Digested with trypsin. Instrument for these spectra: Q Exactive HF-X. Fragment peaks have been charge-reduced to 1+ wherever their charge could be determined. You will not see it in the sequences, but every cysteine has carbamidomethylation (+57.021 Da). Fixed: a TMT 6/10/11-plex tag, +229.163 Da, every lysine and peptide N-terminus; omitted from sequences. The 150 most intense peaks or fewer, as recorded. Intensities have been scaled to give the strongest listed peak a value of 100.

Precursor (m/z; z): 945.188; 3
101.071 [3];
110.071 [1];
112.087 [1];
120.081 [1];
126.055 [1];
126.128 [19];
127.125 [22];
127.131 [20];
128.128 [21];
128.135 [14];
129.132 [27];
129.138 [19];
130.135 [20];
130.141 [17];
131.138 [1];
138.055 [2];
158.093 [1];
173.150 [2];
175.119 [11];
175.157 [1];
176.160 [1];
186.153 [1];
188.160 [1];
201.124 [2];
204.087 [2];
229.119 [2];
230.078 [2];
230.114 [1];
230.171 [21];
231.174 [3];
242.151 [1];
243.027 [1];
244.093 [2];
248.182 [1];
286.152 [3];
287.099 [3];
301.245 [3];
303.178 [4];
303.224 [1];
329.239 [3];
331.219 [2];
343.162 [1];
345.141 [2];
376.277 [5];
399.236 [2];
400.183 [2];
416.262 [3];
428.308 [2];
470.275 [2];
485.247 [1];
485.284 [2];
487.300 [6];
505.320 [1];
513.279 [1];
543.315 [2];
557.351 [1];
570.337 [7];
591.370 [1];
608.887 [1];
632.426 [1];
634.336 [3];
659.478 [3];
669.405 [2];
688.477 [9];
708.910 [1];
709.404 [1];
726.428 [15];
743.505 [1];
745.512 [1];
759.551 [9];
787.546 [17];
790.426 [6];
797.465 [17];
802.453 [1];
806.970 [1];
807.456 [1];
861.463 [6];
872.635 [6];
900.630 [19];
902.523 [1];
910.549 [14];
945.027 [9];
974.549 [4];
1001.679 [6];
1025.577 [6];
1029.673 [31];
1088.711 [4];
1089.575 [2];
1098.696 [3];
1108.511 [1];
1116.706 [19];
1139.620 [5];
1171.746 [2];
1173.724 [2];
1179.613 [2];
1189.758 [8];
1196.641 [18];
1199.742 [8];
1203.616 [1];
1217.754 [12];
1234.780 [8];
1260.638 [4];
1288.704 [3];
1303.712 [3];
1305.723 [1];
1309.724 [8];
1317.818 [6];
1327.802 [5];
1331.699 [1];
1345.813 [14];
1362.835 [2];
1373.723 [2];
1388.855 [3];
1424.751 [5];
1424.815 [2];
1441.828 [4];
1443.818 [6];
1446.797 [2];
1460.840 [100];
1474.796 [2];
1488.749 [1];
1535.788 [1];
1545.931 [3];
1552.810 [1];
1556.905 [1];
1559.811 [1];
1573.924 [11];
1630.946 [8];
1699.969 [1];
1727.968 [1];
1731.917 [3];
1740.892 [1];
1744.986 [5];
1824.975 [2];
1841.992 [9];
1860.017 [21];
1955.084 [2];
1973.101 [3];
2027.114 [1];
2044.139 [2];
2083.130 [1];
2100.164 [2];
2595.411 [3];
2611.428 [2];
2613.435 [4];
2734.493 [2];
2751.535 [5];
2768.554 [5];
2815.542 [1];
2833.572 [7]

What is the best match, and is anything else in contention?
1) TKVIESTQDLGNDLAGVM[+15.9949]ALQR [high]

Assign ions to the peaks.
[(101.07, "immonium Q"), (112.09, "immonium R-NH3"), (126.13, "reporter"), (127.13, "reporter"), (127.13, "reporter"), (128.13, "reporter"), (128.14, "reporter"), (129.13, "reporter"), (129.14, "reporter"), (130.14, "reporter"), (130.14, "reporter"), (131.14, "reporter"), (158.09, "y1-NH3"), (175.12, "y1"), (201.12, "int. DL-CO"), (229.12, "int. DL"), (230.08, "int. ND"), (230.11, "int. TQ"), (230.17, "whole tag"), (231.17, "whole tag isotope"), (242.15, "int. LQ"), (244.09, "int. QD"), (286.15, "y2-NH3"), (287.10, "int. GND"), (303.18, "y2"), (303.22, "a1"), (331.22, "b1"), (343.16, "int. NDL"), (345.14, "int. TQD"), (399.24, "y3-NH3"), (400.18, "int. DLGN"), (416.26, "y3"), (470.28, "y4-NH3"), (487.30, "y4"), (570.34, "y5-CH4SO"), (634.34, "y5"), (669.41, "y6-CH4SO"), (688.48, "b2"), (726.43, "y7-CH4SO"), (759.55, "a3"), (787.55, "b3"), (790.43, "y7"), (797.47, "y8-CH4SO"), (806.97, "b11-H2O(2+)"), (807.46, "b11-NH3(2+)"), (861.46, "y8"), (872.64, "a4"), (900.63, "b4"), (910.55, "y9-CH4SO"), (974.55, "y9"), (1001.68, "a5"), (1025.58, "y10-CH4SO"), (1029.67, "b5"), (1088.71, "a6"), (1089.58, "y10"), (1098.70, "b6-H2O"), (1116.71, "b6"), (1139.62, "y11-CH4SO"), (1189.76, "a7"), (1196.64, "y12-CH4SO"), (1199.74, "b7-H2O"), (1203.62, "y11"), (1217.75, "b7"), (1260.64, "y12"), (1309.72, "y13-CH4SO"), (1317.82, "a8"), (1327.80, "b8-H2O"), (1345.81, "b8"), (1373.72, "y13"), (1424.75, "y14-CH4SO"), (1443.82, "b9-NH3"), (1460.84, "b9"), (1488.75, "y14"), (1545.93, "a10"), (1552.81, "y15-CH4SO"), (1556.91, "b10-NH3"), (1573.92, "b10"), (1630.95, "b11"), (1727.97, "b12-NH3"), (1740.89, "y17-CH4SO"), (1744.99, "b12"), (1841.99, "b13-H2O"), (1860.02, "b13"), (1955.08, "b14-H2O"), (1973.10, "b14"), (2027.11, "b15-NH3"), (2044.14, "b15"), (2833.57, "p")]

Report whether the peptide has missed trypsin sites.
1, C-terminal to K2.

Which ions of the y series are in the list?
y1, y2, y3, y4, y5, y7, y8, y9, y10, y11, y12, y13 and y14.